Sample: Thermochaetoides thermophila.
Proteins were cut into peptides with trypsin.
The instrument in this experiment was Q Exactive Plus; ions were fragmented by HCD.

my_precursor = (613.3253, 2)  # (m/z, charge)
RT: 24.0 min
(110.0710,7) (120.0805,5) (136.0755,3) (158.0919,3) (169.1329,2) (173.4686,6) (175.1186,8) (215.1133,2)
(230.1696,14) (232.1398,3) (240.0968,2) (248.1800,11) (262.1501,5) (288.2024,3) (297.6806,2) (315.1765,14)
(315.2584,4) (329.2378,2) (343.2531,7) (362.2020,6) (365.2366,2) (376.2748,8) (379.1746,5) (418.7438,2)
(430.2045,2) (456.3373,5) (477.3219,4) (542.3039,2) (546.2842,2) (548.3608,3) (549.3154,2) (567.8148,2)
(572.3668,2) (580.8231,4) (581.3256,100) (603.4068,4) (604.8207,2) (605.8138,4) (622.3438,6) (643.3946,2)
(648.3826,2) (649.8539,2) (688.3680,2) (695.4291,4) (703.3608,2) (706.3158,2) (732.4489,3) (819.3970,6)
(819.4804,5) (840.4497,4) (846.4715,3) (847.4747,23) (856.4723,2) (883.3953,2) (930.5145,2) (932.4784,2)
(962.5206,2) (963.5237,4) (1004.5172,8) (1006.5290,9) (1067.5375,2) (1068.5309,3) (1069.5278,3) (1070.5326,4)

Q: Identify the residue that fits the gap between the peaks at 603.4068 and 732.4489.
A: The residue mass of glutamate (E) is 129.0426, which matches the gap of 129.0421.

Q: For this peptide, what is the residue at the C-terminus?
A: Arginine, R.

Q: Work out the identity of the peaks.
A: 175.1186 y1 +R | 232.1398 y2 +G | 379.1746 y3 +M(+15.99) | 883.3953 y7 | 343.2531 b1 +(+229.16)-L | 456.3373 b2 +L | 603.4068 b3 +F | 732.4489 b4 +E | 847.4747 b5 +D | 158.0919 y1-NH3 | 215.1133 y2-NH3 | 315.1765 y3-CH4SO | 430.2045 y4-CH4SO | 706.3158 y6-CH4SO | 819.3970 y7-CH4SO | 930.5145 b6-CH4SO | 315.2584 a1 | 819.4804 a5 | 581.3256 p-CH4SO 2+ | 120.0805 imm. F | 230.1696 whole tag

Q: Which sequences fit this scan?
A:
- (+229.16)-LLFEDM(+15.99)GR | 0.99